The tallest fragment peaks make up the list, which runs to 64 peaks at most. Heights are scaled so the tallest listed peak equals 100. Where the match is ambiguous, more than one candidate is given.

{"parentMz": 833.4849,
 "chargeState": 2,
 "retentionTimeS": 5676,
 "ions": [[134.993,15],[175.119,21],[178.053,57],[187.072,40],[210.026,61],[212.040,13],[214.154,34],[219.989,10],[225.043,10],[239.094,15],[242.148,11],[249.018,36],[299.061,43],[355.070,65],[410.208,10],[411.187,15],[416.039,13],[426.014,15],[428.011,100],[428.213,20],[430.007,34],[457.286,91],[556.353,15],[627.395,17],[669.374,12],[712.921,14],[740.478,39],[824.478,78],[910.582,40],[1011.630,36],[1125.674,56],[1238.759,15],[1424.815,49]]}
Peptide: QIGEINTGILAVPGKR (very strong)
Modifications: none
Bonds covered: 10 of 15
From protein: Bifunctional protein GlmU (glmU, Q9HT22)
Peak labels: y4 = 457.286 | prec-H2O^2 = 824.478 | y11 = 1125.674 | y14 = 1424.815 | y9 = 910.582 | internal GE = 187.072 | y7 = 740.478 | y10 = 1011.630 | a2 = 214.154 | y1 = 175.119 | b4 = 428.213 | y6 = 627.395 | b4-NH3 = 411.187 | y5 = 556.353 | y12 = 1238.759 | y14^2 = 712.921 | b2 = 242.148 | b4-H2O = 410.208

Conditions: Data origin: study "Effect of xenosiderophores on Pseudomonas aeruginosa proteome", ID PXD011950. The biological material was derived from Pseudomonas aeruginosa PAO1. Cells lysed by sonication; protein precipitated with ammonium acetate in methanol, reduced, alkylated and digested with trypsin; nanoLC-MS/MS on an EASY-nLC 1000 with a Q Exactive Plus, label-free shotgun proteomics. Recorded for this sample: strain: PAO1; material: cell lysate; medium: iron-starvation medium. Enzymatic digestion was performed using trypsin.